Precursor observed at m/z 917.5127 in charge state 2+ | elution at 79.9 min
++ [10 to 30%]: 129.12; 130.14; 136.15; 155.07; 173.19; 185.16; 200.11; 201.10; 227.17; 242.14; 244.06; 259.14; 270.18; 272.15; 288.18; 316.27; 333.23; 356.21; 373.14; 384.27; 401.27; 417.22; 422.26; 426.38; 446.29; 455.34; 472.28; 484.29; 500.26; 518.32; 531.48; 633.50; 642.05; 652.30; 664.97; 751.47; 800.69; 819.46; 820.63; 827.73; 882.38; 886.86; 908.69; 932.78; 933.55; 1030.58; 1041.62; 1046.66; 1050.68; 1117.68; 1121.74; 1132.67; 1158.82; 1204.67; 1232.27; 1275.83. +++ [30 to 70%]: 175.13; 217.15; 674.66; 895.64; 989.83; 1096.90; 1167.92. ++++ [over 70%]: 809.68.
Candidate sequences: {"TDRVQLASGILQLYTR": "almost certain"}
Modified residues: none; Molecular formula: C80H136N24O25; Precursor error: +0.0 ppm; Share of listed intensity explained: 30%; Backbone bonds with an ion: 7 of 15; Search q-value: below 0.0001; From protein: Luciferase-like oxidoreductase (MSMEI_6425, I7GFZ2); Observed mass: 1833.011 Da; Residues whose order the peaks leave open: T1-D2, Q5-L6, S8-I10, L11-T15
Annotated peaks: 136.15 imm Y, 175.13 y1, 217.15 b2, 259.14 y2-NH3, 356.21 b3-NH3, 373.14 b3, 422.26 y3-NH3, 455.34 b4-NH3, 472.28 b4, 809.68 y14^2, 908.69 p-H2O^2, 1041.62 b10, 1050.68 y9, 1121.74 y10

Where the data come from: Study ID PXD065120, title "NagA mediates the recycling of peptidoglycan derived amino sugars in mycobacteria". This one is from Mycolicibacterium smegmatis. Sample details: material: whole cells; medium: Middlebrook 7H9; time: mid-exponential phase (OD600 0.8); genotype: wild type. Digestion was done with trypsin. The mass spectrometer used for acquisition was Orbitrap Fusion. Expect fragment mass errors of up to 0.5 m/z.